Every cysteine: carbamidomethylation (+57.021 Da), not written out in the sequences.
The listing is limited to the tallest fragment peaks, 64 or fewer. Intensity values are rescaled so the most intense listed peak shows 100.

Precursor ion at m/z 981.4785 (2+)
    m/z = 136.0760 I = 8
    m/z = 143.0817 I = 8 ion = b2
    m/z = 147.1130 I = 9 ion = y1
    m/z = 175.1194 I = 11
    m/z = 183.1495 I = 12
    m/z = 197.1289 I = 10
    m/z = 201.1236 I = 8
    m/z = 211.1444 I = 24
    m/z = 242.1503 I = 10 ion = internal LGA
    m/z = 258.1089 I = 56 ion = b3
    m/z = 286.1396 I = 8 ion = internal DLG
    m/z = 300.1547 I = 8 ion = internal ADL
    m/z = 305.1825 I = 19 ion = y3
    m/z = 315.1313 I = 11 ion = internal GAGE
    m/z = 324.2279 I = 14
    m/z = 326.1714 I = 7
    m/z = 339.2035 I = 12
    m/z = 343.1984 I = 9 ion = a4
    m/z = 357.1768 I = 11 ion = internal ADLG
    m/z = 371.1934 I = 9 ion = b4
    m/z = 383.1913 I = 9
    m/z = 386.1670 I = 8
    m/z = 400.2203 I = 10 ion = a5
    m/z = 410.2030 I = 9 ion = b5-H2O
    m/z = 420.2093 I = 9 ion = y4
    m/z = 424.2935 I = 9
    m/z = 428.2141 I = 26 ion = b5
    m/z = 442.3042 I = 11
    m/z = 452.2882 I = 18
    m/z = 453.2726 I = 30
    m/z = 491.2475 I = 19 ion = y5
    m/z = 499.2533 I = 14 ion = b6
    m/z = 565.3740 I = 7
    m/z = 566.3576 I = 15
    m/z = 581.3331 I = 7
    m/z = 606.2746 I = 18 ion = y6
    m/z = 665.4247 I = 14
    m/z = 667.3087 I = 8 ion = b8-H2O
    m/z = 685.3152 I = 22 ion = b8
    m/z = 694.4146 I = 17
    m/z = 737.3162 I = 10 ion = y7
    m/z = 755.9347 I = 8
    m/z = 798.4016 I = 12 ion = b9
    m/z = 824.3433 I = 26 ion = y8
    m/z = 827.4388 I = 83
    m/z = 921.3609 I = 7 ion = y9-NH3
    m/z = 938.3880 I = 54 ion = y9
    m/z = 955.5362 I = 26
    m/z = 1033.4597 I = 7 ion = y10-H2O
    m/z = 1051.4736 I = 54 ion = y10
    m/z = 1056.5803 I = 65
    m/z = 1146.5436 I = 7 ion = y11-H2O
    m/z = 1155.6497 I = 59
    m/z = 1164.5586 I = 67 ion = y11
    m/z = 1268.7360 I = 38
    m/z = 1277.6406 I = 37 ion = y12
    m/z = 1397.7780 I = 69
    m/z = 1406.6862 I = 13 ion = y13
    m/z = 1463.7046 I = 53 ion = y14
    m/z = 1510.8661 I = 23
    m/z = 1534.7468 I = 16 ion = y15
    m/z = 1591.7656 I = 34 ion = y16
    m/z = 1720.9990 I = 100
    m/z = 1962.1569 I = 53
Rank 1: AADLGAGEILLNSMDADGTK
Est. probability: 99%
Other contenders: none found
Modified residues: none
Calculated mass: 1960.9412 Da
Precursor mass error: +0.6 ppm
Intensity explained: 47%
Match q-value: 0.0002
Organism: Streptomyces rimosus
Stretches of unproven order: G18-T19

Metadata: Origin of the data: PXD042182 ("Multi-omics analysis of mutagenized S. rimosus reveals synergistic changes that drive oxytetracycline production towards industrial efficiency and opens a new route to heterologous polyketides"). Sampled organism(s): Streptomyces rimosus subsp. rimosus. Sample conditions: material: cells. Digestion was done with trypsin. Tandem mass spectra were obtained on Q Exactive HF. Charge deconvolution was applied to those fragments whose charge was readable.